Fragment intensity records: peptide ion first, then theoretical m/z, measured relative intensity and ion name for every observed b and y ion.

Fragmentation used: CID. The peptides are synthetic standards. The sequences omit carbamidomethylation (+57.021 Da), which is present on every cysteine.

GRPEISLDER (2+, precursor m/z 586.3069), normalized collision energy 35
<pre>
* (175.1190,50) (y1)
* (214.1299,20) (b2)
* (304.1616,629) (y2)
* (431.2193,20) (y7²⁺)
* (440.2252,30) (b4)
* (479.7456,30) (y8²⁺)
* (553.3093,10) (b5)
* (619.3046,20) (y5)
* (732.3887,50) (y6)
* (753.4254,10) (b7)
* (868.4523,999) (b8)
* (958.4840,170) (y8)
* (997.4949,50) (b9)
</pre>

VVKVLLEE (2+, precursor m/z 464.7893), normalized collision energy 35
<pre>
* (148.0604,110) (y1)
* (199.1441,250) (b2)
* (277.1030,100) (y2)
* (327.2391,60) (b3)
* (390.1871,470) (y3)
* (391.2627,160) (b7²⁺)
* (415.2551,10) (y7²⁺)
* (426.3075,60) (b4)
* (503.2711,50) (y4)
* (539.3915,340) (b5)
* (602.3396,200) (y5)
* (652.4756,310) (b6)
* (730.4345,999) (y6)
* (781.5182,360) (b7)
* (829.5029,60) (y7)
</pre>

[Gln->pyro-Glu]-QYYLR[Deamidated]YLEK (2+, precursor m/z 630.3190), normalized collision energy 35
<pre>
* (276.1554,90) (y2)
* (276.6550,10) (y4²⁺)
* (355.1976,10) (y5²⁺)
* (389.2395,170) (y3)
* (438.1660,260) (b3)
* (492.7449,80) (b7²⁺)
* (551.2500,509) (b4)
* (552.3028,999) (y4)
* (574.8030,10) (y8²⁺)
* (708.3351,150) (b5)
* (709.3879,460) (y5)
* (822.4720,120) (y6)
* (871.3985,110) (b6)
* (984.4825,130) (b7)
* (985.5353,50) (y7)
* (1113.5251,120) (b8)
</pre>

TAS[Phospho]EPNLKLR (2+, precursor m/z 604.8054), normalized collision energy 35
<pre>
* (173.0921,70) (b2)
* (175.1190,30) (y1)
* (288.2030,190) (y2)
* (340.0904,70) (b3)
* (370.7425,589) (y6²⁺)
* (416.2980,190) (y3)
* (435.2638,539) (y7²⁺)
* (461.2075,220) (b8²⁺)
* (469.1330,70) (b4)
* (517.7495,40) (b9²⁺)
* (518.7630,879) (y8²⁺)
* (529.3820,160) (y4)
* (554.2816,30) (y9²⁺)
* (566.1858,80) (b5)
* (643.4250,30) (y5)
* (680.2287,10) (b6)
* (740.4777,999) (y6)
* (793.3128,30) (b7)
* (869.5203,539) (y7)
* (921.4077,360) (b8)
* (1034.4918,30) (b9)
* (1036.5187,30) (y8)
</pre>

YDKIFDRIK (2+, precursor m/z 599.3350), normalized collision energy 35
<pre>
* (260.1969,230) (y2)
* (266.1661,20) (y4²⁺)
* (279.0975,420) (b2)
* (334.1761,60) (b5²⁺)
* (339.7003,110) (y5²⁺)
* (391.6896,180) (b6²⁺)
* (396.2423,70) (y6²⁺)
* (407.1925,80) (b3)
* (416.2980,190) (y3)
* (460.2898,999) (y7²⁺)
* (469.7402,230) (b7²⁺)
* (517.8033,120) (y8²⁺)
* (520.2766,200) (b4)
* (526.2822,170) (b8²⁺)
* (531.3250,70) (y4)
* (667.3450,100) (b5)
* (678.3933,30) (y5)
* (782.3719,160) (b6)
* (791.4774,270) (y6)
* (919.5724,340) (y7)
* (938.4730,350) (b7)
* (1034.5994,30) (y8)
* (1051.5571,529) (b8)
</pre>

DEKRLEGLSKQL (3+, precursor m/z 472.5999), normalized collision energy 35
<pre>
* (245.0768,53) (b2)
* (260.1605,40) (y2)
* (386.2034,93) (b6²⁺)
* (387.7214,27) (y7²⁺)
* (414.7141,27) (b7²⁺)
* (444.2635,13) (y8²⁺)
* (514.7722,107) (b9²⁺)
* (522.3140,53) (y9²⁺)
* (529.2729,13) (b4)
* (578.8196,999) (b10²⁺)
* (586.3615,386) (y10²⁺)
* (588.3715,27) (y5)
* (642.3569,27) (b5)
* (642.8489,133) (b11²⁺)
* (645.3930,80) (y6)
* (650.8828,27) (y11²⁺)
* (771.3995,27) (b6)
* (774.4356,13) (y7)
* (941.5051,27) (b8)
</pre>

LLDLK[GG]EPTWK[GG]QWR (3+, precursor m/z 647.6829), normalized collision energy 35
<pre>
* (227.1754,40) (b2)
* (342.2024,50) (b3)
* (361.1983,20) (y2)
* (455.2864,10) (b4)
* (459.2407,30) (y5²⁺)
* (489.2568,30) (y3)
* (558.2909,80) (y7²⁺)
* (622.8122,20) (y8²⁺)
* (697.4243,30) (b5)
* (726.8959,10) (b10²⁺)
* (731.3947,30) (y4)
* (743.8811,200) (y9²⁺)
* (790.9252,20) (b11²⁺)
* (800.4232,70) (y10²⁺)
* (826.4669,30) (b6)
* (857.9366,999) (y11²⁺)
* (883.9648,10) (b12²⁺)
* (914.4786,40) (y12²⁺)
* (917.4741,10) (y5)
* (1115.5745,30) (y7)
* (1244.6171,10) (y8)
</pre>